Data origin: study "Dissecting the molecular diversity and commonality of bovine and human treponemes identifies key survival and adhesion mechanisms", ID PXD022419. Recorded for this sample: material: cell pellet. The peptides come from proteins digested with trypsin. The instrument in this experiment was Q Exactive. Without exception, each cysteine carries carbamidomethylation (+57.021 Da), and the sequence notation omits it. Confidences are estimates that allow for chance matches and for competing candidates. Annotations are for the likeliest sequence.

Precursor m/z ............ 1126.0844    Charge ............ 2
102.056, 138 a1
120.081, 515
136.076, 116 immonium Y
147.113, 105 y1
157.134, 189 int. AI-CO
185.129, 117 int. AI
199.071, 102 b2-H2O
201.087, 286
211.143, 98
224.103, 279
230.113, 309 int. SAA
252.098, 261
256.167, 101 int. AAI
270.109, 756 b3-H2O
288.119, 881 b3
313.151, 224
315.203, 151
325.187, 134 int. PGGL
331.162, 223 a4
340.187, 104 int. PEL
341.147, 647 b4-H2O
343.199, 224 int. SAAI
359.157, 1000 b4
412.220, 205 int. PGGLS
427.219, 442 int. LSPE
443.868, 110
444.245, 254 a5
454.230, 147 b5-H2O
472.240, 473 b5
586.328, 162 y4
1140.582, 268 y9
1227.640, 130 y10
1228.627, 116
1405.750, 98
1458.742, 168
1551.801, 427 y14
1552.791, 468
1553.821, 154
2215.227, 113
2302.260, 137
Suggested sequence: ESAAIIDPGGLSPELSQYLYK
Chance of being right: 90%
Modifications: none; Theoretical neutral mass: 2250.1420 Da; Intensity explained: 71%; Precursor neutral mass: 2250.154 Da; Order not shown by the fragments: E1-A3, I6-D7, P8-L11, P13-Q17, Y18-Y20